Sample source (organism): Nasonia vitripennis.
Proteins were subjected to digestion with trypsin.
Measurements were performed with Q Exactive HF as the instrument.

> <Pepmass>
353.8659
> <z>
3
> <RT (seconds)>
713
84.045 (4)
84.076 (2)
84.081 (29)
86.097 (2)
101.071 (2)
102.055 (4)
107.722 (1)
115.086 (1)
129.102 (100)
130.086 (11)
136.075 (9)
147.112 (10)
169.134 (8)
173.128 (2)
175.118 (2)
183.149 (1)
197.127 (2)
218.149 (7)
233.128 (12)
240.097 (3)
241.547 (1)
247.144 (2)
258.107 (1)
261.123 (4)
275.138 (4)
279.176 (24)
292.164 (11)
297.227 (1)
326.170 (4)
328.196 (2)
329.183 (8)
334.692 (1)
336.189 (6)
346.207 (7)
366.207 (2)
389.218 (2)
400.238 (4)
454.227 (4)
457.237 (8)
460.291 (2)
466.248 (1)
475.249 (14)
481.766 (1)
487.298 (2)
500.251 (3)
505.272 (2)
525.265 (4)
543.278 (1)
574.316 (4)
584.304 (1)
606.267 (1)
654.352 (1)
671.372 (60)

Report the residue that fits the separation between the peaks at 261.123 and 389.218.
A difference of 128.095 is observed; it matches lysine (K), residue mass 128.095.

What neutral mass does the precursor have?
It is 1058.576 Da, since (m/z − 1.00728) × 3 gives that value.

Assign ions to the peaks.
{"147.112": "y1 +K", "218.149": "y2 +A", "346.207": "y3 +Q", "475.249": "y4 +E", "574.316": "y5 +V", "671.372": "y6 +P", "336.189": "y6++", "400.238": "y7++ +K", "481.766": "y8++ +Y", "261.123": "b2 +PY", "389.218": "b3 +K", "457.237": "b8++", "129.102": "y1-H2O", "130.086": "y1-NH3", "328.196": "y3-H2O", "329.183": "y3-NH3", "233.128": "a2", "169.134": "internal-PV-CO", "197.127": "internal-PV", "240.097": "internal-EQ-H2O", "258.107": "internal-EQ", "292.164": "internal-YK", "326.170": "internal-PVE", "454.227": "internal-PVEQ", "525.265": "internal-PVEQA", "84.045": "immonium E-H2O", "84.081": "immonium K-NH3", "101.071": "immonium Q", "102.055": "immonium E", "136.075": "immonium Y"}

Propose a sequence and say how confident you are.
- PYKPVEQAK | 0.99

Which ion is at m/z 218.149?
Peak at m/z 218.149, assigned y2: the last 2 residues (AK), charge 1+.

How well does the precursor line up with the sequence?
The calculated m/z is 353.8660, so the error is -0.2 ppm.

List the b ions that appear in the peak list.
b2, b3 and b8.